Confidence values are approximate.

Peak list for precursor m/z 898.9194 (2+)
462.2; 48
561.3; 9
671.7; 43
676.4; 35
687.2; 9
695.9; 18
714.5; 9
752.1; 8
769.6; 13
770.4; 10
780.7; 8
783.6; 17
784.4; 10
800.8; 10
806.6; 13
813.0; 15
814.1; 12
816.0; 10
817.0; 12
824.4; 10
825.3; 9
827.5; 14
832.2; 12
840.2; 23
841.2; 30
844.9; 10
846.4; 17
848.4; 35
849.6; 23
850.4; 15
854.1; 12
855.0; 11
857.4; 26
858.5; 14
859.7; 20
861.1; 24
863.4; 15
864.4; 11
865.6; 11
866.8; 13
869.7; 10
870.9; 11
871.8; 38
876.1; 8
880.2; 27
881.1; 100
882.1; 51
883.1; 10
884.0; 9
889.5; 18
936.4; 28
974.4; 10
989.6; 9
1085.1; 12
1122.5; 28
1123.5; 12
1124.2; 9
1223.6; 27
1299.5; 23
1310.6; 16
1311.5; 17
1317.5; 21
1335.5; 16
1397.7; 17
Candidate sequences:
  EAQASSTGEMETISISR - 90%
PTMs: none
Mass error: -0.9 ppm
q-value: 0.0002
Neutral mass: 1795.824 Da
Order not fixed by the main ion series: E1-A4, G8-E9, M10-E11, T12-I13, S14-R17
Explained peaks:
| m/z | ion |
|---|---|
| 462.2 | y4+ |
| 676.4 | y6+ |
| 1122.5 | y10+ |
| 936.4 | y8+ |
| 1223.6 | y11+ |
| 1317.5 | b13-H2O+ |
| 1397.7 | y13+ |
| 1310.6 | y12+ |
| 1335.5 | b13+ |
| 1123.5 | y10+ iso1 |
| 974.4 | b10-H2O+ |

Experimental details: The protease used was trypsin. Fragment ions were generated by CID. Fragments were measured at unit resolution, so match them within 0.5 m/z.